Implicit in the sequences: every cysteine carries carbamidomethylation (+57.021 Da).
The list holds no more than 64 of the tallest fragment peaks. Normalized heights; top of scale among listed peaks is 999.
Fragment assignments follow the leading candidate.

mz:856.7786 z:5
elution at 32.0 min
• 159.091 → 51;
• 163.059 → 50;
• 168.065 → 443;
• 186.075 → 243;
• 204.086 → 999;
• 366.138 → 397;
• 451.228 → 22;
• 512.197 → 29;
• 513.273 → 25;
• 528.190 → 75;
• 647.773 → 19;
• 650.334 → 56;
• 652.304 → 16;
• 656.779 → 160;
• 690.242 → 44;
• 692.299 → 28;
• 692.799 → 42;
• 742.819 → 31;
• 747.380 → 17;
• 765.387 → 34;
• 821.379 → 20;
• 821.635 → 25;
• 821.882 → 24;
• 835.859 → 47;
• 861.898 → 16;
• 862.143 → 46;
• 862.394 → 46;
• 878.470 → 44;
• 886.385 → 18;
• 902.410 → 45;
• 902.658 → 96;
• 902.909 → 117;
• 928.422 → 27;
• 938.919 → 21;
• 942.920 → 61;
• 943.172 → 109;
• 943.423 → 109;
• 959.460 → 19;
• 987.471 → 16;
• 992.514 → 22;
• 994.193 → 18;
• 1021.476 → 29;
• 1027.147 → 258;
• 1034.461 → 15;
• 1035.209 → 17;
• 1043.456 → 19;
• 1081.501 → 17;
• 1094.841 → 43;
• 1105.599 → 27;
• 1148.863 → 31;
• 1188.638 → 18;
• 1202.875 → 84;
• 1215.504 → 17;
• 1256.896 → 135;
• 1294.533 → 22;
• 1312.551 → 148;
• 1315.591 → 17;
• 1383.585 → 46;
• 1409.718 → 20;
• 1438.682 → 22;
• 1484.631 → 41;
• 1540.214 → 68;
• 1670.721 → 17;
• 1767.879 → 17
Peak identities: 159.091 W immonium; 168.065 oxonium HexNAc-2H2O; 186.075 oxonium HexNAc-H2O; 204.086 oxonium HexNAc; 366.138 oxonium HexHexNAc; 451.228 b4; 512.197 oxonium HexHexNAcFuc; 513.273 y5; 528.190 oxonium Hex2HexNAc; 647.773 y12-H2O++; 650.334 y6; 652.304 b7; 656.779 y12++; 692.299 y13++; 692.799 y13++ M+1; 742.819 y14++; 747.380 b14++; 765.387 b8; 821.379 Y2++++; 821.635 Y2++++ M+1; 821.882 Y2++++ M+2; 835.859 y15++; 861.898 Y3++++; 862.143 Y3++++ M+1; 862.394 Y3++++ M+2; 878.470 b9; 886.385 y16++; 902.410 Y4++++; 902.658 Y4++++ M+1; 902.909 Y4++++ M+2; 928.422 y8; 942.920 y17++; 943.423 y17++ M+1; 959.460 Y0+++; 992.514 b10; 1027.147 Y1+++; 1043.456 y9; 1094.841 Y2+++; 1105.599 b11; 1148.863 Y3+++; 1188.638 b12-H2O; 1202.875 Y4+++; 1215.504 y11; 1256.896 Y5+++; 1294.533 y12-H2O; 1312.551 y12; 1383.585 y13; 1438.682 Y0++; 1484.631 y14; 1540.214 Y1++; 1670.721 y15
Ranked matches:
1) AEIHGGSLIN[Glycan:HexNAc3Hex4Fuc1]LTWTAPGDDYDHGTAHK (prob. 90%)
PTMs: an N-glycan of composition HexNAc3Hex4Fuc1 on N10 | Chemical formula: C180H275N39O81 | Monoisotopic mass: 4278.8599 Da | Intensity explained: 92% | Backbone bonds with an ion: 15 of 26 | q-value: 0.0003 | Observed mass: 4278.857 Da

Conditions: The digesting enzyme was trypsin. Ion dissociation was performed by HCD.